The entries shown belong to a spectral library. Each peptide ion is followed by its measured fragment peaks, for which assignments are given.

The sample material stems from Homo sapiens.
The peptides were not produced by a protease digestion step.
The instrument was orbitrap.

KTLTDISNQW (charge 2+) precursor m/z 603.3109
188.071:100.0
136.076:61.0
86.097:60.8 (imm. L/I)
129.102:57.9
672.393:51.0 (b6)
205.097:50.5 (y1)
84.081:47.6 (imm. K-NH3)
159.092:35.9 (imm. W)
559.309:35.0 (b5)
120.081:29.8
100.113:28.5
316.130:27.6 (y2-NH3)
1205.659:26.4
1001.526:25.1 (b9)
873.471:23.5 (b8)
185.165:20.2
84.045:19.3 (imm. Q-NH3)
265.164:19.1
315.145:19.0 (y2-H2O)
201.124:16.9
741.414:16.2 (b7-H2O)
654.382:15.5 (b6-H2O)
855.447:15.3
101.071:14.4 (imm. Q)
984.502:14.3 (b9-NH3)
130.804:14.1
83.713:13.4
130.065:12.9
110.072:12.5
759.421:12.5 (b7)
89.060:11.6
482.167:11.3
166.087:10.4
213.160:10.0
330.141:9.3 (int(SNQ))
993.485:9.3
333.156:8.9 (y2)
202.082:8.8
541.298:8.4 (b5-H2O)
87.045:8.4
87.056:8.3 (imm. N)
412.160:8.1
243.110:8.0
426.270:7.8 (b4-H2O)
644.395:7.7 (a6)
500.177:7.6
102.056:7.3
444.282:7.1 (b4)
91.055:6.8
765.483:6.6
983.514:6.5 (b9-H2O)
83.698:6.3
130.816:6.3
270.124:6.2
229.119:6.1
932.433:6.1
130.050:6.0
330.166:5.9 (int(LTD))
263.148:5.9
368.161:5.9
147.077:5.8
454.172:5.7
395.135:5.5
143.118:5.5
Est. probability: 0.99

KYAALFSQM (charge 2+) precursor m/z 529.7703
120.081:100.0 (imm. F)
129.103:50.0
547.326:41.6 (b5)
136.076:36.3 (imm. Y)
150.059:31.2 (y1)
261.091:21.1 (y2-NH3)
331.166:20.0
216.099:19.5 (int(SQ))
694.395:17.1 (b6)
260.107:15.3 (y2-H2O)
519.331:14.5 (a5)
306.146:12.4 (int(YAA))
348.123:12.3 (y3-NH3)
133.032:12.1
434.241:12.0 (b4)
502.351:10.2
235.108:10.2 (int(YA))
167.082:9.8
213.088:9.7
690.385:9.6
301.086:9.6
182.082:9.5
132.102:8.9
715.356:8.8
666.401:8.3 (a6)
207.113:7.9 (int(YA-CO))
256.166:7.5 (int(AAL))
197.165:7.2
165.055:7.0
243.135:6.9
181.061:6.7
231.150:6.3
155.118:6.2
330.112:6.0
247.145:5.9
910.493:5.8
363.205:5.5 (b3)
827.446:5.4
244.094:5.3
536.286:5.2
875.467:5.1
419.231:5.0 (int(YAAL))
664.290:4.8
242.151:4.8
1057.566:4.7
557.298:4.6
157.098:4.6
714.352:4.6
257.125:4.6
874.479:4.5
264.172:4.5 (a2)
345.194:4.4 (b3-H2O)
185.093:4.2
1035.585:4.2
197.129:4.1
406.246:4.0 (a4)
477.180:4.0
199.072:3.9
577.300:3.9
159.092:3.8
292.166:3.5 (b2)
185.129:3.5 (int(AL))
233.166:3.5
814.429:3.4
Est. probability: 0.99

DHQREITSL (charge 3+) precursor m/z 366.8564
86.097:100.0 (imm. L/I)
666.293:69.2 (b5)
862.415:54.0 (b7-H2O)
779.377:39.1 (b6)
751.384:39.0 (a6)
132.102:37.6 (y1)
949.448:25.6 (b8-H2O)
880.426:21.2 (b7)
931.436:20.8
253.093:20.6 (b2)
907.546:18.6
120.081:17.0
249.100:16.6
130.790:16.4
1100.623:14.7
166.086:12.6
413.218:12.4
129.103:10.9
967.457:10.9 (b8)
100.113:9.9
208.116:9.6
136.076:9.6
249.122:9.1
110.072:8.5 (imm. H)
173.129:8.3
319.654:8.3
83.694:8.2
352.210:8.1
84.081:8.0
130.803:7.6
130.766:7.5
818.464:7.4
844.408:7.3
418.741:7.2
412.248:7.1
219.134:7.1 (y2)
354.219:6.3
471.214:6.1
523.162:5.7
295.998:5.6
368.718:5.3
426.720:4.7
316.826:4.3
468.271:4.2
253.988:4.1
235.108:3.7
401.239:3.7
324.930:3.5
772.755:3.5
324.646:3.4 (b5-H2O++)
707.423:3.3
102.056:3.3 (imm. E)
171.076:3.3
278.925:3.1
236.067:3.1
182.081:3.1
461.228:3.1
1003.367:3.0
600.992:3.0
251.000:3.0
374.200:3.0
419.205:3.0
269.130:3.0 (b4++)
130.780:2.9
Est. probability: 0.99

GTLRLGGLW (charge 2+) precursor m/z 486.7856
188.071:100.0
100.113:88.0
740.479:65.0 (a8)
768.474:63.7 (b8)
86.097:52.2 (imm. L/I)
205.097:51.6 (y1)
88.076:40.5
72.082:23.3
129.103:22.0
89.060:21.3
159.092:21.1 (imm. W)
655.390:18.8 (b7)
159.077:17.2 (b2)
132.102:16.3
797.366:15.4
133.086:15.3
167.155:15.2
131.082:14.9 (a2)
74.097:13.7
117.055:12.4
139.124:11.2
187.144:11.1
868.406:9.1
73.029:8.7
219.134:8.5
199.181:8.3
87.045:7.9
261.133:7.8
130.797:7.7
229.119:7.4
83.710:7.3
177.112:7.0
83.717:7.0
814.492:6.8 (y7)
428.261:6.4 (b4)
701.410:6.2 (y6)
831.452:5.7
118.123:5.5
246.145:5.4
205.144:5.0
115.076:4.8
130.809:4.7
215.139:4.6
120.081:4.6
173.104:4.5
83.699:4.5
227.176:4.4
318.182:4.4 (y2)
123.081:4.4
611.342:4.1
113.071:4.0
372.151:3.5
173.129:3.5
201.124:3.5
357.178:3.4
361.738:3.4
469.294:3.3
598.368:3.2 (b6)
523.188:3.2
477.782:3.2 (p-H2O++)
583.340:3.1
303.634:3.1
212.092:3.1
498.257:3.1
Est. probability: 0.99

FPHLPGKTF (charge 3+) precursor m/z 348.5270
136.062:100.0
120.081:39.5 (imm. F)
235.120:16.3
549.304:9.4 (y5)
129.103:7.8
283.177:7.7 (int(PGK))
568.358:6.9
382.188:5.6 (b3)
186.124:4.5
331.154:4.4
169.086:3.9
697.393:3.8
166.061:3.7
596.352:3.6
384.225:3.5 (int(PGKT))
364.177:3.2 (b3-H2O)
251.151:3.0
483.268:2.9
554.341:2.8
123.081:2.6
313.165:2.2
223.156:2.2
267.135:2.1 (y2)
229.144:1.9
207.125:1.8
662.390:1.8 (y6)
137.059:1.8
185.081:1.7
582.336:1.7
527.332:1.7
339.642:1.4
153.091:1.4
452.253:1.3 (y4)
291.121:1.3
131.070:1.2
396.261:1.2 (int(LPGK))
799.448:1.2 (y7)
125.060:1.2
531.295:1.1 (y5-H2O)
277.144:1.1
340.198:1.1
366.216:1.1
395.231:1.0 (y3)
Est. probability: 0.99